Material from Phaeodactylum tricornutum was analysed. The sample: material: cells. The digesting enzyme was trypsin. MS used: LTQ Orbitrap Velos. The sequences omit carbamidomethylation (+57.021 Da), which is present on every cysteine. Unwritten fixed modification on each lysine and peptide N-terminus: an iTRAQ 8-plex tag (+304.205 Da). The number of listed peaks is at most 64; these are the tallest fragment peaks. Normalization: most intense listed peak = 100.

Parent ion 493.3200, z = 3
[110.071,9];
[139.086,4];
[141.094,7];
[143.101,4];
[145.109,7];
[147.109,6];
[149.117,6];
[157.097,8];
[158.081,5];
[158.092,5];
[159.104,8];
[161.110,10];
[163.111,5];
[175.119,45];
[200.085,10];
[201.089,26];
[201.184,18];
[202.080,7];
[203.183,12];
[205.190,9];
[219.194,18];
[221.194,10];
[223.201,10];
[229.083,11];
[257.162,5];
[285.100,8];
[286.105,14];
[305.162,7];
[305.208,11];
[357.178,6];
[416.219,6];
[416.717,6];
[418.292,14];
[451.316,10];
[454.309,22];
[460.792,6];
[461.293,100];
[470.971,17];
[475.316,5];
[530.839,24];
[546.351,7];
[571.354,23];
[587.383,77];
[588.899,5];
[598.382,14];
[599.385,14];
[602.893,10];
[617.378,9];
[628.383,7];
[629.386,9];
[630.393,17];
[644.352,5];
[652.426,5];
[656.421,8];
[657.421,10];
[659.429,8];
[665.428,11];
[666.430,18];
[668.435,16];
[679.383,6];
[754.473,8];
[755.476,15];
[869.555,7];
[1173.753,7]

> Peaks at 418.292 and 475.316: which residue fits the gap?
Peak-to-peak difference 57.024; matches glycine (G), residue mass 57.021.

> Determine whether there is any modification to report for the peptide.
None.

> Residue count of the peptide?
The peptide has 8 residues.

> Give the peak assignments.
175.119 [y1], 571.354 [y5], 530.839 [y7++], 418.292 [b1], 475.316 [b2], 454.309 [b3++], 546.351 [b5++], 602.893 [b6++], 652.426 [b7++], 158.092 [y1-NH3], 257.162 [y2-NH3], 305.208 [intact tag]

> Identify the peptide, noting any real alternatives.
LGKPSLVR
Chance of being right: 0.90

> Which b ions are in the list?
b1, b2, b3, b5, b6 and b7.

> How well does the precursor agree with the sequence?
The calculated value is m/z 493.3273, and the resulting error is -14.9 ppm.

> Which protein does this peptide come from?
AAA+ ATPase domain-containing protein (PHATRDRAFT_44478, B7FU93), residues 262 to 269.

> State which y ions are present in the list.
y1, y5 and y7.